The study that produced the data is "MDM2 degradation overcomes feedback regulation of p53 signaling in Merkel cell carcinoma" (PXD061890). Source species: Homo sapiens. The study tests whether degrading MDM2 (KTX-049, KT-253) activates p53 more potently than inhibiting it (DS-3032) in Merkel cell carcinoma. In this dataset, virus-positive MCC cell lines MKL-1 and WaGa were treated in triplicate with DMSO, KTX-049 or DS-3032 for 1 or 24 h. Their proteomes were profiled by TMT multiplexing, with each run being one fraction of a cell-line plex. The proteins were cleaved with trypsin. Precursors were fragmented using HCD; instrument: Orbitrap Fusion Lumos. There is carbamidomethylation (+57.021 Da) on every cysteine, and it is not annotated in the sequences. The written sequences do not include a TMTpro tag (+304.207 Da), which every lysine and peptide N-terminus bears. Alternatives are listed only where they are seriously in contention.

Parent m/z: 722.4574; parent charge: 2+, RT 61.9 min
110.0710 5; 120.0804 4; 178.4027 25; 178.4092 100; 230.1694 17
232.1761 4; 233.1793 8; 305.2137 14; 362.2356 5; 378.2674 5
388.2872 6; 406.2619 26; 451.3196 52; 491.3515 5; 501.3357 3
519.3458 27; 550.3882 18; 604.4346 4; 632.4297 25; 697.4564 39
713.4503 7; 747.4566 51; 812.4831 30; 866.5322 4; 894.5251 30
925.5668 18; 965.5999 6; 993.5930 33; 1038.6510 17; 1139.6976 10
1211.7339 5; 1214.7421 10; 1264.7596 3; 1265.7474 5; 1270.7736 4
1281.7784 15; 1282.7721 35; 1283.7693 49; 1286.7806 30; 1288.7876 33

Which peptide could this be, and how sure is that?
TLIDFVK (prob. 0.99)

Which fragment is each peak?
120.0804 (imm F), 305.2137 (intact tag), 378.2674 (a1+), 406.2619 (b1+), 451.3196 (y1+), 491.3515 (a2+), 501.3357 (b2-H2O+), 519.3458 (b2+), 550.3882 (y2+), 604.4346 (a3+), 632.4297 (b3+), 697.4564 (y3+), 713.4503 (p-H2O++), 747.4566 (b4+), 812.4831 (y4+), 866.5322 (a5+), 894.5251 (b5+), 925.5668 (y5+), 965.5999 (a6+), 993.5930 (b6+), 1038.6510 (y6+)

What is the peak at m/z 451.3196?
Ion y1+ is the peak at m/z 451.3196: the last residue (K), charge 1+.